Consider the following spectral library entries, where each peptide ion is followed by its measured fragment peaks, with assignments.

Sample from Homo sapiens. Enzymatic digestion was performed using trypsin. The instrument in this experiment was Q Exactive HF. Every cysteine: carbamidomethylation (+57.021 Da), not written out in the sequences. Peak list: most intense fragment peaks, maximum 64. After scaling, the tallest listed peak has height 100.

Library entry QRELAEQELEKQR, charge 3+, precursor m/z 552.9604
```
101.072 : 26 <a1>
102.056 : 73 <immonium E>
129.102 : 20
129.262 : 10
149.833 : 10
163.902 : 11
175.119 : 53 <y1>
208.492 : 16
258.109 : 12 <int. EQ>
261.980 : 12
267.974 : 12
276.051 : 13
303.177 : 15 <y2>
305.973 : 18
337.201 : 25 <y5^2>
392.715 : 13 <y6-18^2>
431.272 : 48 <y3>
457.243 : 21 <y7-17^2>
527.292 : 19 <b4>
546.956 : 22 <precursor-18^3>
547.287 : 24 <precursor-17^3>
560.312 : 100 <y4>
598.332 : 62 <b5>
673.396 : 98 <y5>
727.370 : 86 <b6>
802.438 : 65 <y6>
855.443 : 15
930.491 : 23 <y7>
984.471 : 28 <b8>
1029.929 : 14
```
Estimated confidence: 99%